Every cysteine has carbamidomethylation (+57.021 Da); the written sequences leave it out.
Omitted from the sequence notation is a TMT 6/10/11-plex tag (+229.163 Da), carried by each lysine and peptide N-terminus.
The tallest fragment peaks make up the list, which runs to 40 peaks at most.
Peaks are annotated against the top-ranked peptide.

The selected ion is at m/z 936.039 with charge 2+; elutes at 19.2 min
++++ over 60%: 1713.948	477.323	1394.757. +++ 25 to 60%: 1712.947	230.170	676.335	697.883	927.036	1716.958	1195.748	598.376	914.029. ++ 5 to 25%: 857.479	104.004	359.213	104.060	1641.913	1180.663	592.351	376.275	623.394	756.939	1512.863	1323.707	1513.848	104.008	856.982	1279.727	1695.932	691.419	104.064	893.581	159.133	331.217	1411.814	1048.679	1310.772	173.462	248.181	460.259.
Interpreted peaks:
376.275  y1
477.323  y2
592.351  y3
691.419  y4
1048.679  y5
1195.748  y6
598.376  y6++
1310.772  y7
1411.814  y8
1512.863  y9
756.939  y9++
359.213  b1
460.259  b2
676.335  b4
1180.663  b6
1279.727  b7
1394.757  b8
697.883  b8++
331.217  a1
927.036  parent-H2O++
230.170  cleaved tag
Assignment: ETTDFKVDTK (99%)
Elemental formula: C75[13C]12H142N15[15N]3O26
Matched intensity: 56%
Cleavages seen: 9 of 9
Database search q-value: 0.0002
Species: Homo sapiens
Order not shown by the fragments: none

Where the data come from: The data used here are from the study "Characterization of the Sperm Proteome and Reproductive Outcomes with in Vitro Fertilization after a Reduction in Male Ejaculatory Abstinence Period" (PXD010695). The sample analysed here came from Homo sapiens. The sample: material: sperm from semen; clinical group: normal. Digestion: trypsin. MS/MS on Orbitrap Fusion, fragmentation by HCD.